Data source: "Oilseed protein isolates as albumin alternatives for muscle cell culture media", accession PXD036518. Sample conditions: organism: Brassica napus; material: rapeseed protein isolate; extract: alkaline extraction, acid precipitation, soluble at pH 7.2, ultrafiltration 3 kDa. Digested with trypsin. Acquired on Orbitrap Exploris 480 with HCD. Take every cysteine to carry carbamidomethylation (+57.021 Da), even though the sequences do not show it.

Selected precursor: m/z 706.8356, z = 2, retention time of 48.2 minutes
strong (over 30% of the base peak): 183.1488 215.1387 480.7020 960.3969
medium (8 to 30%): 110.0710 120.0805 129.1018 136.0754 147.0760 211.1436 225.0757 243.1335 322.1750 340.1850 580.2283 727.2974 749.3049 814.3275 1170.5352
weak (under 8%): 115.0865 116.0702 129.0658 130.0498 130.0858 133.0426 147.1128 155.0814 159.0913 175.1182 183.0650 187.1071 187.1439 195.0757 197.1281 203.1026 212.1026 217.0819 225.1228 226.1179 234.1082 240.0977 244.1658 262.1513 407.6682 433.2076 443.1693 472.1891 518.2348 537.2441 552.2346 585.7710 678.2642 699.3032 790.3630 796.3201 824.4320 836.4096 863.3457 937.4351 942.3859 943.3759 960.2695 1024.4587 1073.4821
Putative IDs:
- ELPLPNACHFSQ | very strong, 99%
Chemical formula: C62H93N17O19S | Calculated mass: 1411.6554 Da | Mass error: +0.9 ppm | Intensity explained: 76% | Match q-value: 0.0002 | Measured neutral mass: 1411.657 Da | Peptide ends: one end was not made by the enzyme | Residues whose order the peaks leave open: E1-L2, H9-F10
Peaks accounted for:
147.0760  y_1 +Q
234.1082  y_2 +S
518.2348  y_4 +HF
678.2642  y_5 +C
749.3049  y_6 +A
863.3457  y_7 +N
960.3969  y_8 +P
480.7020  y_8(2+)
1073.4821  y_9 +L
537.2441  y_9(2+)
1170.5352  y_10 +P
585.7710  y_10(2+)
243.1335  b_2 +EL
340.1850  b_3 +P
129.0658  y_1-H2O
130.0498  y_1-NH3
217.0819  y_2-NH3
942.3859  y_8-H2O
943.3759  y_8-NH3
472.1891  y_8-NH3(2+)
225.1228  b_2-H2O
322.1750  b_3-H2O
215.1387  a_2
183.1488  internal LP-CO
211.1436  internal LP
212.1026  internal PN
443.1693  internal PNAC
580.2283  internal PNACH
727.2974  internal PNACHF
110.0710  immonium H
120.0805  immonium F
133.0426  immonium C(cam)